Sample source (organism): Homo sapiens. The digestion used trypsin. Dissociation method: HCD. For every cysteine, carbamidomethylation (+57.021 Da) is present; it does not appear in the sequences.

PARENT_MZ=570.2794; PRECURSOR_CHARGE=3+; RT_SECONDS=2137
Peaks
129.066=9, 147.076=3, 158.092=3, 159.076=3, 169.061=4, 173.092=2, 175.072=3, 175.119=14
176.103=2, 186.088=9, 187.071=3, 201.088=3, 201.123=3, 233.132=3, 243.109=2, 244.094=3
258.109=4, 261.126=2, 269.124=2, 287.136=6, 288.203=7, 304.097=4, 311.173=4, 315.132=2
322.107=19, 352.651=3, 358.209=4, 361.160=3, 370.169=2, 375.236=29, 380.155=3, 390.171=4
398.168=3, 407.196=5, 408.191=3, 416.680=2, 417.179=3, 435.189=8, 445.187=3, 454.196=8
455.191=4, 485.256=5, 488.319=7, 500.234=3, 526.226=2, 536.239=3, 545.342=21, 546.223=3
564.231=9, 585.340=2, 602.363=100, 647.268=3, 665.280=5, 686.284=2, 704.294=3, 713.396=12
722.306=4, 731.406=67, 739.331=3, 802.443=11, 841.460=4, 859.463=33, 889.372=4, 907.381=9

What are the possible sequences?
1) SSM[Oxidation]IETGQGAEGGLSLR (prob. 0.99)

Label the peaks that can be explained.
| m/z | ion |
|---|---|
| 129.07 | internal GA |
| 147.08 | a2 |
| 158.09 | y1-NH3 |
| 159.08 | internal TG |
| 169.06 | internal EG-H2O |
| 173.09 | internal AE-CO |
| 175.07 | b2 |
| 175.12 | y1 |
| 186.09 | internal GQ |
| 187.07 | internal EG |
| 201.09 | internal AE |
| 201.12 | internal LS |
| 233.13 | internal M[Oxidation]I-CO |
| 243.11 | internal GQG |
| 244.09 | internal EGG |
| 258.11 | b3-CH4SO |
| 261.13 | internal M[Oxidation]I |
| 269.12 | internal TGQ-H2O |
| 287.14 | internal TGQ |
| 288.20 | y2 |
| 304.10 | b3-H2O |
| 315.13 | internal GAEG |
| 322.11 | b3 |
| 358.21 | y3-NH3 |
| 375.24 | y3 |
| 390.17 | internal M[Oxidation]IE |
| 407.20 | a4 |
| 417.18 | b4-H2O |
| 435.19 | b4 |
| 485.26 | y10-H2O++ |
| 488.32 | y4 |
| 500.23 | b5-CH4SO |
| 536.24 | a5 |
| 545.34 | y5 |
| 546.22 | b5-H2O |
| 564.23 | b5 |
| 585.34 | y6-NH3 |
| 602.36 | y6 |
| 647.27 | b6-H2O |
| 665.28 | b6 |
| 704.29 | b7-H2O |
| 713.40 | y7-H2O |
| 722.31 | b7 |
| 731.41 | y7 |
| 802.44 | y8 |
| 841.46 | y9-H2O |
| 859.46 | y9 |
| 889.37 | b9-H2O |
| 907.38 | b9 |

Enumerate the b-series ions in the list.
b2, b3, b4, b5, b6, b7 and b9.